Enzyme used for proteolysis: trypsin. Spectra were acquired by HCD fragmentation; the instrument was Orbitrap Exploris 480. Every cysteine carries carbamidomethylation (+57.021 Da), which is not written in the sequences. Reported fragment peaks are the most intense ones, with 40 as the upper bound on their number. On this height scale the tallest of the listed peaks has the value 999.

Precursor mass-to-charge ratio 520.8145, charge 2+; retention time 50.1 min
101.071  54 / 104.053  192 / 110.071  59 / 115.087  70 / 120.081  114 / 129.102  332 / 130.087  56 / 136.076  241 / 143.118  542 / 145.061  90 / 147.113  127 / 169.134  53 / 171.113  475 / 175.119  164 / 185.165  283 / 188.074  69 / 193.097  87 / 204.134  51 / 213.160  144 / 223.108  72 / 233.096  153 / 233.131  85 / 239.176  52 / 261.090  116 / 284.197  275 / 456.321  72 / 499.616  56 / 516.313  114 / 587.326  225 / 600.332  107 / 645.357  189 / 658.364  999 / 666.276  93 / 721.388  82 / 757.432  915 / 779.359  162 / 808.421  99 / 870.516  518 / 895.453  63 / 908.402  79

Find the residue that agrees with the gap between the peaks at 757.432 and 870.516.
Measured gap 113.084 versus residue mass 113.084: a match to leucine or isoleucine (L/I).

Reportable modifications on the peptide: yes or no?
Modifications to report: none.

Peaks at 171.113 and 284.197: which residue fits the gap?
Subtraction gives 113.084, which matches the residue mass of leucine or isoleucine (L/I) (113.084).

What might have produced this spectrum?
AVIVANNIAR, probability 0.99

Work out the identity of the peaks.
| m/z | ion |
|---|---|
| 143.118 | a2 |
| 171.113 | b2 |
| 175.119 | y1 |
| 185.165 | int VI-CO |
| 213.160 | int VI |
| 284.197 | b3 |
| 587.326 | y5 |
| 658.364 | y6 |
| 757.432 | y7 |
| 870.516 | y8 |